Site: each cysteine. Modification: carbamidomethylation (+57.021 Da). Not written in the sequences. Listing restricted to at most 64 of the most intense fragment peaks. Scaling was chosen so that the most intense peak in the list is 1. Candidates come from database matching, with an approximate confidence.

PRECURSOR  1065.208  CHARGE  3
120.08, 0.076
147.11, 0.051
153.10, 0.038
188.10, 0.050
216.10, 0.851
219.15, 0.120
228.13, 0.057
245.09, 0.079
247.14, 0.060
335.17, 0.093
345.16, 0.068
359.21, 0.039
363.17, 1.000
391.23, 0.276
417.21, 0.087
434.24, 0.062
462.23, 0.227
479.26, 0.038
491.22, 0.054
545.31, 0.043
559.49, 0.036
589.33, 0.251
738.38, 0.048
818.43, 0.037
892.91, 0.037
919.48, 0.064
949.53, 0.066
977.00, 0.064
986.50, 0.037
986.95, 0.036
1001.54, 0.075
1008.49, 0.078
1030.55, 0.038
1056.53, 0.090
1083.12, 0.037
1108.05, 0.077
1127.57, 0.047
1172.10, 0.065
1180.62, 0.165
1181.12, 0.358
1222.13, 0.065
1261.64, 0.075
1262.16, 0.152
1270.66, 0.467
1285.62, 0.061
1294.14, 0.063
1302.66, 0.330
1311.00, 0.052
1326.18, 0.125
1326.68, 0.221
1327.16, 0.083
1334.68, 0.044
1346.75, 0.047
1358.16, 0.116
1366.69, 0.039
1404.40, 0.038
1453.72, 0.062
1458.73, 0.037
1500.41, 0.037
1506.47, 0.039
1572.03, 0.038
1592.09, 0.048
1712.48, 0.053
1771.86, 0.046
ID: TNFVQPM[+15.9949]PGEGLRPSLPTQAHTTQPTPFK
Assignment confidence: fairly high
Also possible: n/a
Molecular formula: C142H221N39O43S
Monoisotopic mass: 3192.6026 Da
Bond coverage: 10 of 28
Species: Homo sapiens
Residues the ladder does not order: T1-N2, P6-M7, P8-H21, T23-Q24, P25-T26, P27-F28
Interpreted peaks:
363.17 → b3
216.10 → b2
1270.66 → y24-64^2+
1181.12 → y22^2+ isotope
1302.66 → y24^2+
391.23 → y3
589.33 → y5
462.23 → b4
1180.62 → y22^2+
219.15 → FV-28 internal
335.17 → a3
245.09 → PM[+15.9949] internal
120.08 → imm F
1001.54 → y18-18^2+
345.16 → b3-18
1172.10 → y22-17^2+
919.48 → y8
1294.14 → b24-18^2+
434.24 → a4
247.14 → FV internal
228.13 → VQ internal
147.11 → y1
188.10 → a2
1366.69 → y25^2+
1030.55 → y19-17^2+
818.43 → y7

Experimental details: Sample from Homo sapiens. The sample: clinical group: histologically normal; time: adult; material: testis; extract: basic reversed-phase peptide fractionation; method: basic reversed-phase fractionation, LTQ Orbitrap Elite; fraction: 20. Enzyme: trypsin. Acquired with HCD fragmentation.